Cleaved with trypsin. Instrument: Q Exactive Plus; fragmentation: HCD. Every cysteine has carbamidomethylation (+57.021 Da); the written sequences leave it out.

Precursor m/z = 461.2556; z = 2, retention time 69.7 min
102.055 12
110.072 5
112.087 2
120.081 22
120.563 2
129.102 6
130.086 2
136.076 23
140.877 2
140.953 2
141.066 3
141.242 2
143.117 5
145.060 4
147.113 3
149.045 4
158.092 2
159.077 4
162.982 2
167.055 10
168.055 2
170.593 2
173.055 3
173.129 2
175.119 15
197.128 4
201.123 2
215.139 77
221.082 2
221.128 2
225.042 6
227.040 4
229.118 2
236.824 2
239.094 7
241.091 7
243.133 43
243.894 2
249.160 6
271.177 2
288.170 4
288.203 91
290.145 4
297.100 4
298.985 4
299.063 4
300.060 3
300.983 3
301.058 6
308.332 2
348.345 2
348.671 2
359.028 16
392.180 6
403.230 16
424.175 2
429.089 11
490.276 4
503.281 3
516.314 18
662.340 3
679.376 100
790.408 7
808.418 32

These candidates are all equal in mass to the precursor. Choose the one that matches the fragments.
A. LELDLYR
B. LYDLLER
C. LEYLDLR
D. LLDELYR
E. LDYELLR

C - LEYLDLR. Per candidate, the matched b and y ions number 4 for A, 3 for B, 7 for C, 2 for D and 5 for E.

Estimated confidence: 0.99
Peak assignments: 102.06 is immonium E; 112.09 is immonium R-NH3; 136.08 is immonium Y; 158.09 is y1-NH3; 175.12 is y1; 201.12 is internal LD-CO; 215.14 is a2; 229.12 is internal LD; 243.13 is b2; 271.18 is y2-NH3; 288.20 is y2; 392.18 is internal YLD; 403.23 is y3; 516.31 is y4; 679.38 is y5; 790.41 is y6-H2O; 808.42 is y6